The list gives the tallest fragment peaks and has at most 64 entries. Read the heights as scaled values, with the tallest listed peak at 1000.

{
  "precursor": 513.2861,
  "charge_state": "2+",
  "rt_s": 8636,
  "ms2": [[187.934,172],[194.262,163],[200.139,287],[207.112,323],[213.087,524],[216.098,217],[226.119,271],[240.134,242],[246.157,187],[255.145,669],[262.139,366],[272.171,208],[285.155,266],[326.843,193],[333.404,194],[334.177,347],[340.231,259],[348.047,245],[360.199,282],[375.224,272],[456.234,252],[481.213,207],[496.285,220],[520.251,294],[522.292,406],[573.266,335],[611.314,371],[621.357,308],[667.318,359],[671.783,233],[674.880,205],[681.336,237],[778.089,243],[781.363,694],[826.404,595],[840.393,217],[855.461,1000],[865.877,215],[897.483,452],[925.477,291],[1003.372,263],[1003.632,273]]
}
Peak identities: 262.14: y2, 375.22: y3, 522.29: y4, 621.36: y5, 855.46: y7, 240.13: b3-H2O
Suggested sequence: GISFVFLDK
Estimated probability: 0.99
Runners-up: none
PTMs: none; Molecular formula: C50H76N10O13; Explained intensity: 19%; Taxon: Chlorobaculum tepidum; Residues the ladder does not order: G1-I2, S3-F4, D8-K9

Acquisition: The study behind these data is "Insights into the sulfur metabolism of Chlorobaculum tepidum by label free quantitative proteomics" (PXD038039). The analysed material came from Chlorobaculum tepidum TLS. Experimental condition: material: whole cell lysate; time: 40 hours post incubation. The protease used was trypsin. Fragmentation | HCD.